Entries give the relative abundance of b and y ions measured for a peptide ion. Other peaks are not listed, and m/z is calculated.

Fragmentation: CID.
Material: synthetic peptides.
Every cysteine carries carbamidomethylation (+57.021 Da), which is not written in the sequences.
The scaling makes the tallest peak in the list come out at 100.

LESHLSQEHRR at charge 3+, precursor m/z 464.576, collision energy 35
<p m="175.119" h="1"/> y1
<p m="243.134" h="13"/> b2
<p m="330.166" h="2"/> b3
<p m="331.220" h="1"/> y2
<p m="363.194" h="1"/> y5++
<p m="398.203" h="2"/> b7++
<p m="406.710" h="11"/> y6++
<p m="467.225" h="1"/> b4
<p m="531.781" h="18"/> y8++
<p m="575.297" h="100"/> y9++
<p m="580.309" h="3"/> b5
<p m="597.322" h="2"/> y4
<p m="609.305" h="4"/> b10++
<p m="639.819" h="15"/> y10++
<p m="795.400" h="1"/> b7
<p m="925.496" h="1"/> y7

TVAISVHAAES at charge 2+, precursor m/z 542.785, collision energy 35
<p m="201.123" h="20"/> b2
<p m="235.092" h="5"/> y2
<p m="272.160" h="12"/> b3
<p m="306.130" h="1"/> y3
<p m="307.151" h="1"/> y6++
<p m="350.667" h="1"/> y7++
<p m="377.167" h="2"/> y4
<p m="385.245" h="9"/> b4
<p m="390.224" h="2"/> b8++
<p m="407.209" h="1"/> y8++
<p m="425.743" h="6"/> b9++
<p m="442.727" h="7"/> y9++
<p m="472.277" h="4"/> b5
<p m="490.264" h="100"/> b10++
<p m="492.261" h="1"/> y10++
<p m="514.226" h="46"/> y5
<p m="571.345" h="2"/> b6
<p m="613.294" h="5"/> y6
<p m="700.326" h="27"/> y7
<p m="708.404" h="5"/> b7
<p m="779.441" h="14"/> b8
<p m="813.410" h="13"/> y8
<p m="850.478" h="31"/> b9
<p m="884.447" h="65"/> y9
<p m="979.521" h="11"/> b10
<p m="983.516" h="1"/> y10

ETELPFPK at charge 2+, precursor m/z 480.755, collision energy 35
<p m="147.113" h="1"/> y1
<p m="231.098" h="1"/> b2
<p m="244.166" h="16"/> y2
<p m="360.140" h="1"/> b3
<p m="365.710" h="1"/> y6++
<p m="391.234" h="5"/> y3
<p m="416.234" h="1"/> y7++
<p m="488.287" h="100"/> y4
<p m="570.277" h="1"/> b5
<p m="601.371" h="9"/> y5
<p m="717.345" h="1"/> b6
<p m="730.413" h="5"/> y6
<p m="814.398" h="1"/> b7
<p m="831.461" h="1"/> y7

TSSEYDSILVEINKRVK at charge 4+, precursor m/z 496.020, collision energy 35
<p m="147.113" h="1"/> y1
<p m="189.087" h="4"/> b2
<p m="215.478" h="1"/> y5+++
<p m="246.181" h="1"/> y2
<p m="253.173" h="1"/> y6+++
<p m="276.119" h="1"/> b3
<p m="296.187" h="1"/> y7+++
<p m="322.714" h="1"/> y5++
<p m="329.210" h="1"/> y8+++
<p m="379.256" h="2"/> y6++
<p m="402.282" h="1"/> y3
<p m="404.599" h="3"/> y10+++
<p m="405.162" h="5"/> b4
<p m="433.610" h="9"/> y11+++
<p m="443.777" h="5"/> y7++
<p m="471.952" h="6"/> y12+++
<p m="526.307" h="4"/> y13+++
<p m="530.377" h="1"/> y4
<p m="549.853" h="100"/> y9++
<p m="568.225" h="2"/> b5
<p m="569.321" h="1"/> y14+++
<p m="579.300" h="1"/> b15+++
<p m="606.395" h="7"/> y10++
<p m="627.342" h="7"/> y16+++
<p m="644.420" h="2"/> y5
<p m="649.911" h="8"/> y11++
<p m="683.252" h="3"/> b6
<p m="707.425" h="5"/> y12++
<p m="757.504" h="1"/> y6
<p m="770.284" h="6"/> b7
<p m="788.956" h="16"/> y13++
<p m="790.396" h="4"/> b14++
<p m="853.478" h="1"/> y14++
<p m="868.447" h="1"/> b15++
<p m="883.368" h="3"/> b8
<p m="886.547" h="1"/> y7
<p m="985.615" h="2"/> y8
<p m="996.452" h="1"/> b9
<p m="1098.699" h="1"/> y9

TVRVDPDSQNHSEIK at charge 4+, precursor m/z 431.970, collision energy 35
<p m="147.113" h="2"/> y1
<p m="179.116" h="1"/> b3++
<p m="195.123" h="1"/> y3++
<p m="201.123" h="11"/> b2
<p m="205.115" h="1"/> y5+++
<p m="243.129" h="1"/> y6+++
<p m="260.197" h="13"/> y2
<p m="286.164" h="28"/> b5++
<p m="307.169" h="1"/> y5++
<p m="314.826" h="2"/> y8+++
<p m="334.690" h="2"/> b6++
<p m="353.168" h="1"/> y9+++
<p m="357.224" h="2"/> b3
<p m="364.190" h="1"/> y6++
<p m="385.519" h="64"/> y10+++
<p m="389.239" h="2"/> y3
<p m="392.203" h="12"/> b7++
<p m="423.862" h="11"/> y11+++
<p m="428.220" h="1"/> y7++
<p m="435.719" h="1"/> b8++
<p m="446.213" h="1"/> b12+++
<p m="456.293" h="4"/> b4
<p m="471.736" h="34"/> y8++
<p m="476.271" h="2"/> y4
<p m="489.227" h="6"/> b13+++
<p m="499.749" h="2"/> b9++
<p m="508.918" h="98"/> y13+++
<p m="529.249" h="16"/> y9++
<p m="541.941" h="31"/> y14+++
<p m="556.770" h="1"/> b10++
<p m="571.320" h="26"/> b5
<p m="577.775" h="100"/> y10++
<p m="613.330" h="1"/> y5
<p m="625.300" h="1"/> b11++
<p m="635.289" h="3"/> y11++
<p m="668.373" h="1"/> b6
<p m="668.816" h="1"/> b12++
<p m="684.823" h="2"/> y12++
<p m="727.373" h="1"/> y6
<p m="733.337" h="3"/> b13++
<p m="783.400" h="1"/> b7
<p m="789.879" h="1"/> b14++
<p m="855.432" h="1"/> y7
<p m="870.432" h="1"/> b8
<p m="942.464" h="1"/> y8

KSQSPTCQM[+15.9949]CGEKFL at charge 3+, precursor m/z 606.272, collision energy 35
<p m="204.136" h="1"/> y3++
<p m="216.116" h="1"/> b4++
<p m="216.134" h="1"/> b2
<p m="279.170" h="7"/> y2
<p m="297.168" h="1"/> y5++
<p m="315.166" h="1"/> b6++
<p m="344.193" h="2"/> b3
<p m="377.184" h="2"/> y6++
<p m="395.182" h="1"/> b7++
<p m="407.265" h="6"/> y3
<p m="431.225" h="4"/> b4
<p m="450.701" h="4"/> y7++
<p m="459.211" h="2"/> b8++
<p m="514.731" h="5"/> y8++
<p m="528.278" h="1"/> b5
<p m="532.729" h="9"/> b9++
<p m="536.308" h="1"/> y4
<p m="593.329" h="5"/> y5
<p m="594.746" h="7"/> y9++
<p m="612.744" h="1"/> b10++
<p m="629.325" h="3"/> b6
<p m="641.255" h="1"/> b11++
<p m="645.270" h="1"/> y10++
<p m="693.796" h="8"/> y11++
<p m="705.776" h="12"/> b12++
<p m="737.312" h="9"/> y12++
<p m="753.360" h="7"/> y6
<p m="769.823" h="67"/> b13++
<p m="789.356" h="3"/> b7
<p m="801.341" h="2"/> y13++
<p m="843.358" h="100"/> b14++
<p m="900.395" h="3"/> y7
<p m="917.415" h="2"/> b8
<p m="1028.454" h="1"/> y8
<p m="1064.450" h="1"/> b9
<p m="1188.485" h="1"/> y9
<p m="1224.481" h="1"/> b10
<p m="1281.502" h="1"/> b11
<p m="1289.532" h="1"/> y10
<p m="1410.545" h="1"/> b12

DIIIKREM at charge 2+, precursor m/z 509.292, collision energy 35
<p m="150.058" h="1"/> y1
<p m="229.118" h="32"/> b2
<p m="279.101" h="2"/> y2
<p m="282.152" h="1"/> y4++
<p m="292.194" h="1"/> b5++
<p m="338.694" h="8"/> y5++
<p m="342.202" h="29"/> b3
<p m="370.245" h="1"/> b6++
<p m="395.236" h="100"/> y6++
<p m="434.766" h="31"/> b7++
<p m="435.202" h="31"/> y3
<p m="451.778" h="42"/> y7++
<p m="455.286" h="5"/> b4
<p m="563.297" h="55"/> y4
<p m="583.381" h="1"/> b5
<p m="676.381" h="68"/> y5
<p m="739.482" h="4"/> b6
<p m="789.465" h="31"/> y6
<p m="868.525" h="1"/> b7
<p m="902.549" h="1"/> y7

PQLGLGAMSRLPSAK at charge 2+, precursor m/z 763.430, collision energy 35
<p m="218.150" h="1"/> y2
<p m="226.119" h="15"/> b2
<p m="305.182" h="2"/> y3
<p m="339.203" h="17"/> b3
<p m="396.224" h="7"/> b4
<p m="402.235" h="36"/> y4
<p m="506.274" h="6"/> b10++
<p m="509.279" h="12"/> y10++
<p m="509.308" h="12"/> b5
<p m="515.319" h="13"/> y5
<p m="562.816" h="4"/> b11++
<p m="565.821" h="4"/> y11++
<p m="566.330" h="5"/> b6
<p m="594.332" h="6"/> y12++
<p m="611.342" h="5"/> b12++
<p m="637.367" h="9"/> b7
<p m="650.874" h="60"/> y13++
<p m="654.858" h="10"/> b13++
<p m="671.420" h="16"/> y6
<p m="690.377" h="25"/> b14++
<p m="714.903" h="26"/> y14++
<p m="758.452" h="7"/> y7
<p m="768.407" h="3"/> b8
<p m="855.439" h="4"/> b9
<p m="889.492" h="42"/> y8
<p m="960.530" h="30"/> y9
<p m="1011.540" h="32"/> b10
<p m="1017.551" h="100"/> y10
<p m="1124.625" h="76"/> b11
<p m="1130.635" h="20"/> y11
<p m="1187.656" h="55"/> y12
<p m="1221.677" h="4"/> b12
<p m="1300.741" h="46"/> y13
<p m="1308.709" h="6"/> b13
<p m="1379.746" h="11"/> b14
<p m="1428.799" h="2"/> y14

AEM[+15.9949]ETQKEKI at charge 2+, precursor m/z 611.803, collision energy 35
<p m="201.087" h="9"/> b2
<p m="260.197" h="15"/> y2
<p m="348.122" h="7"/> b3
<p m="373.724" h="2"/> y6++
<p m="389.239" h="12"/> y3
<p m="417.687" h="2"/> b7++
<p m="438.245" h="2"/> y7++
<p m="477.165" h="7"/> b4
<p m="482.208" h="5"/> b8++
<p m="511.763" h="100"/> y8++
<p m="517.334" h="15"/> y4
<p m="546.255" h="40"/> b9++
<p m="576.284" h="9"/> y9++
<p m="578.213" h="13"/> b5
<p m="645.393" h="8"/> y5
<p m="706.271" h="12"/> b6
<p m="746.441" h="26"/> y6
<p m="834.366" h="8"/> b7
<p m="875.483" h="19"/> y7
<p m="963.409" h="82"/> b8
<p m="1022.519" h="9"/> y8
<p m="1091.504" h="5"/> b9

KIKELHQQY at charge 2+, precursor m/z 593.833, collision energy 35
<p m="182.081" h="13"/> y1
<p m="288.132" h="4"/> y4++
<p m="310.140" h="5"/> y2
<p m="370.281" h="2"/> b3
<p m="438.198" h="13"/> y3
<p m="439.266" h="7"/> b7++
<p m="499.324" h="2"/> b4
<p m="503.296" h="91"/> b8++
<p m="529.785" h="13"/> y8++
<p m="575.257" h="100"/> y4
<p m="688.341" h="20"/> y5
<p m="749.467" h="20"/> b6
<p m="817.384" h="10"/> y6
<p m="877.525" h="37"/> b7
<p m="945.479" h="15"/> y7
<p m="1005.584" h="2"/> b8
<p m="1058.563" h="15"/> y8

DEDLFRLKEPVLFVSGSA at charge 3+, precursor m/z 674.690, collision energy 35
<p m="234.108" h="1"/> y3
<p m="245.077" h="6"/> b2
<p m="321.140" h="5"/> y4
<p m="360.104" h="6"/> b3
<p m="420.209" h="8"/> y5
<p m="445.224" h="4"/> b7++
<p m="473.188" h="9"/> b4
<p m="509.272" h="8"/> b8++
<p m="567.277" h="16"/> y6
<p m="567.314" h="16"/> y11++
<p m="573.793" h="38"/> b9++
<p m="620.256" h="4"/> b5
<p m="622.320" h="17"/> b10++
<p m="680.361" h="3"/> y7
<p m="701.906" h="8"/> y13++
<p m="728.396" h="27"/> b12++
<p m="775.440" h="9"/> y14++
<p m="776.357" h="7"/> b6
<p m="779.430" h="3"/> y8
<p m="801.930" h="51"/> b13++
<p m="831.983" h="12"/> y15++
<p m="851.464" h="100"/> b14++
<p m="876.483" h="12"/> y9
<p m="889.441" h="21"/> b7
<p m="889.496" h="21"/> y16++
<p m="894.980" h="31"/> b15++
<p m="923.491" h="34"/> b16++
<p m="967.007" h="19"/> b17++
<p m="1005.525" h="3"/> y10
<p m="1017.536" h="7"/> b8
<p m="1133.620" h="1"/> y11
<p m="1146.579" h="23"/> b9
<p m="1243.632" h="1"/> b10
<p m="1246.704" h="1"/> y12

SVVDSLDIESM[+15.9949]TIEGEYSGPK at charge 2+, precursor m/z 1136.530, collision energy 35
<p m="388.219" h="12"/> y4
<p m="401.203" h="2"/> b4
<p m="488.235" h="3"/> b5
<p m="540.764" h="2"/> y10++
<p m="551.282" h="34"/> y5
<p m="601.319" h="5"/> b6
<p m="614.282" h="1"/> y11++
<p m="657.798" h="1"/> y12++
<p m="680.325" h="15"/> y6
<p m="716.346" h="15"/> b7
<p m="722.319" h="1"/> y13++
<p m="737.346" h="82"/> y7
<p m="829.430" h="19"/> b8
<p m="836.375" h="1"/> y15++
<p m="866.389" h="93"/> y8
<p m="892.917" h="1"/> y16++
<p m="936.433" h="5"/> y17++
<p m="958.473" h="21"/> b9
<p m="979.473" h="30"/> y9
<p m="993.946" h="8"/> y18++
<p m="1043.480" h="16"/> y19++
<p m="1045.505" h="10"/> b10
<p m="1080.521" h="57"/> y10
<p m="1093.015" h="8"/> y20++
<p m="1192.540" h="11"/> b11
<p m="1227.556" h="23"/> y11
<p m="1293.588" h="11"/> b12
<p m="1314.588" h="85"/> y12
<p m="1406.672" h="13"/> b13
<p m="1443.631" h="100"/> y13
<p m="1535.714" h="31"/> b14
<p m="1556.715" h="26"/> y14
<p m="1592.736" h="4"/> b15
<p m="1671.742" h="34"/> y15
<p m="1721.779" h="17"/> b16
<p m="1784.826" h="5"/> y16
<p m="1871.858" h="4"/> y17
<p m="1884.842" h="8"/> b17
<p m="1971.874" h="9"/> b18
<p m="1986.885" h="1"/> y18

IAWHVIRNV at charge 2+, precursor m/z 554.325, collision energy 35
<p m="185.128" h="3"/> b2
<p m="232.129" h="3"/> y2
<p m="251.161" h="1"/> y4++
<p m="304.171" h="1"/> b5++
<p m="360.713" h="1"/> b6++
<p m="369.224" h="38"/> y6++
<p m="371.208" h="5"/> b3
<p m="388.230" h="22"/> y3
<p m="438.764" h="21"/> b7++
<p m="462.264" h="100"/> y7++
<p m="495.785" h="48"/> b8++
<p m="497.783" h="26"/> y8++
<p m="501.314" h="56"/> y4
<p m="508.267" h="19"/> b4
<p m="600.383" h="56"/> y5
<p m="607.335" h="32"/> b5
<p m="720.419" h="13"/> b6
<p m="737.442" h="42"/> y6
<p m="876.520" h="8"/> b7
<p m="923.521" h="12"/> y7
<p m="990.563" h="1"/> b8
<p m="994.558" h="2"/> y8